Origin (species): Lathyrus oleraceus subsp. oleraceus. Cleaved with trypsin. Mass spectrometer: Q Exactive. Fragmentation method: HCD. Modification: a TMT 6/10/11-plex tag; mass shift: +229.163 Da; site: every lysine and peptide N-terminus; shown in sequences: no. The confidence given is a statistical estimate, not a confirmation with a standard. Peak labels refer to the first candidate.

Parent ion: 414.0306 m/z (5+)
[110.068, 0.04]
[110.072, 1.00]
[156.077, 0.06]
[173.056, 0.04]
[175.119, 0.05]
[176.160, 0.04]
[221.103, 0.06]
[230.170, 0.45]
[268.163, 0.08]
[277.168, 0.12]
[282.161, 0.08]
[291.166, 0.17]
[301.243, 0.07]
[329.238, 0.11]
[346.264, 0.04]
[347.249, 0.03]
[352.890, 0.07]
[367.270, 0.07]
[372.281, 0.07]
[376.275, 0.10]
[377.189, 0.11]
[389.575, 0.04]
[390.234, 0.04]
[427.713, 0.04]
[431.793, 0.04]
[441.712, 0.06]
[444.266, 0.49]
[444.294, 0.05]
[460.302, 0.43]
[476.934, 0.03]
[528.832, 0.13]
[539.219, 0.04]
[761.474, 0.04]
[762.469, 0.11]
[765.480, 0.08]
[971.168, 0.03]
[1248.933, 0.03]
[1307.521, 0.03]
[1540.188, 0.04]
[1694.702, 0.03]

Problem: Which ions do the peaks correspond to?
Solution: imm. H 110.072, b2 444.266, intact tag 230.170, y4++ 460.302, b3++ 291.166, y5++ 528.832, b1 329.238, b5++ 377.189, y1 376.275, b3-H2O++ 282.161, a1 301.243, y5+++ 352.890, y2++ 367.270, b6++ 441.712, int GD 173.056, y3++ 431.793, y8+++ 476.934

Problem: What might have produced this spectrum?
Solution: VDHGDEQHGEKK
Assignment confidence: very high

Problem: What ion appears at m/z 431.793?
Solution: m/z 431.793 is assigned as y3++, that is, the last 3 residues (EKK), charge 2+.